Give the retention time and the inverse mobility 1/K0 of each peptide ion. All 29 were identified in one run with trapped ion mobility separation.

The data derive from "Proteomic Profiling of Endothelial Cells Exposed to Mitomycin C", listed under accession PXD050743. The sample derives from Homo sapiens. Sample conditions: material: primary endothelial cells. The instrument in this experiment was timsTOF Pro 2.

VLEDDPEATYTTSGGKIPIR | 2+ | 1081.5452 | 28.0 min | 1.259
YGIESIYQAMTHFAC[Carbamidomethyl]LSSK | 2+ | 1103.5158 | 61.0 min | 1.351
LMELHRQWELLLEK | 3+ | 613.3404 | 43.7 min | 0.843
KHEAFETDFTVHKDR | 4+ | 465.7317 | 12.3 min | 0.770
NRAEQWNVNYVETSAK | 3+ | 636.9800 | 21.8 min | 0.876
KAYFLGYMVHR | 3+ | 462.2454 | 26.8 min | 0.768
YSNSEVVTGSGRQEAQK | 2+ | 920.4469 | 8.0 min | 1.170
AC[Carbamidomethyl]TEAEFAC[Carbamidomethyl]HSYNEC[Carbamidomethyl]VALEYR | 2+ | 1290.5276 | 29.9 min | 1.327
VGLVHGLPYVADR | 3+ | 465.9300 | 32.8 min | 0.779
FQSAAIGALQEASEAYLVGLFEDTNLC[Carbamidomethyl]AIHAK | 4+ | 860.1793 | 63.3 min | 1.042
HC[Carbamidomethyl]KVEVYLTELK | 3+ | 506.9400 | 25.5 min | 0.807
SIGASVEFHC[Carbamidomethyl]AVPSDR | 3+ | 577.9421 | 24.0 min | 0.793
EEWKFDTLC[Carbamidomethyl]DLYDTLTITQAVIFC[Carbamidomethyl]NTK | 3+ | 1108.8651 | 63.9 min | 1.042
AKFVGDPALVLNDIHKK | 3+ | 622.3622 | 30.5 min | 0.926
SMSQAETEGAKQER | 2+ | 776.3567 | 6.4 min | 1.020
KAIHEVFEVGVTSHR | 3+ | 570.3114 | 16.7 min | 0.835
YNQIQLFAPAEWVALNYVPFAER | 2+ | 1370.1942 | 63.4 min | 1.367
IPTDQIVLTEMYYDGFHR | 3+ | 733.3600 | 51.8 min | 0.953
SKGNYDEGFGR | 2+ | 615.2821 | 9.1 min | 0.897
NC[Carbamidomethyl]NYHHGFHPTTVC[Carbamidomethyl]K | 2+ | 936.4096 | 7.9 min | 1.123
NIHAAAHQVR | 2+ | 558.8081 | 5.8 min | 0.901
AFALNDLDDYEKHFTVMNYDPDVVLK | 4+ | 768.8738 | 56.5 min | 0.990
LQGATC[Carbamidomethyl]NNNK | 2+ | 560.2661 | 5.4 min | 0.859
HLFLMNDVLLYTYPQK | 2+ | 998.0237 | 56.1 min | 1.182
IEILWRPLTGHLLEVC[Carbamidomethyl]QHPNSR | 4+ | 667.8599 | 48.3 min | 0.895
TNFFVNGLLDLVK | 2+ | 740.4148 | 62.3 min | 1.014
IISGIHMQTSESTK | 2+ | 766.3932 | 16.4 min | 1.017
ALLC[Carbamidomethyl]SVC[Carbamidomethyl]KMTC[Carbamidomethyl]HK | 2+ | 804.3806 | 40.2 min | 1.055
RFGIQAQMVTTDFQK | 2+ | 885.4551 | 33.1 min | 1.079